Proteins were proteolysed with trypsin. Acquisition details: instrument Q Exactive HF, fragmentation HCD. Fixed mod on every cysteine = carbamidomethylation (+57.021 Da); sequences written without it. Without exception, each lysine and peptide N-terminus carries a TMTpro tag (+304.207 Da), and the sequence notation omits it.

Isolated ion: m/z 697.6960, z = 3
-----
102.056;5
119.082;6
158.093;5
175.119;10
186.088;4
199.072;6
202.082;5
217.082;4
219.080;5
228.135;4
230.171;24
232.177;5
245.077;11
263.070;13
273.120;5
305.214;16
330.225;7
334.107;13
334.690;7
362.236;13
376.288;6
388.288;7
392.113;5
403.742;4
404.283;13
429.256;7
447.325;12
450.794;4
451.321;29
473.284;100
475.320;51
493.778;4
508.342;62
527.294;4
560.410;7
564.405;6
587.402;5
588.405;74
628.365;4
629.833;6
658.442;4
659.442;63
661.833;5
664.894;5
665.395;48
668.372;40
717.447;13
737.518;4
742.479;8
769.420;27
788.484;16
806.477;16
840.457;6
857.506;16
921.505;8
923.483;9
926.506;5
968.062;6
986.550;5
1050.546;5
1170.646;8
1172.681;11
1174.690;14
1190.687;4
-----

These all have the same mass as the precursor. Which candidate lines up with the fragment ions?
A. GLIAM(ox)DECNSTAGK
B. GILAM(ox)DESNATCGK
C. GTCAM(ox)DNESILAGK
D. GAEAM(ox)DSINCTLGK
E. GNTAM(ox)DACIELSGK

Best fit: B
Match counts for b and y ions: 9 for A, 13 for B, 3 for C, 3 for D and 3 for E.

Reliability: 99%
Ions assigned: {"588.405": "b3", "659.442": "b4", "508.342": "y2", "475.320": "b2", "668.372": "y3", "451.321": "y1", "769.420": "y4", "857.506": "b6-CH4SO", "305.214": "whole tag", "806.477": "b5", "263.070": "int M(ox)D", "362.236": "b1", "334.107": "int AM(ox)D", "447.325": "a2", "245.077": "int DE", "742.479": "b5-CH4SO", "921.505": "b6", "334.690": "y3^2", "560.410": "a3", "199.072": "int ES-H2O", "840.457": "y5", "202.082": "int SN", "273.120": "int SNA", "392.113": "int M(ox)DE", "986.550": "b7-CH4SO", "1050.546": "b7", "102.056": "Imm-E", "158.093": "int NA-CO", "219.080": "int AM(ox)", "186.088": "int NA", "217.082": "int ES"}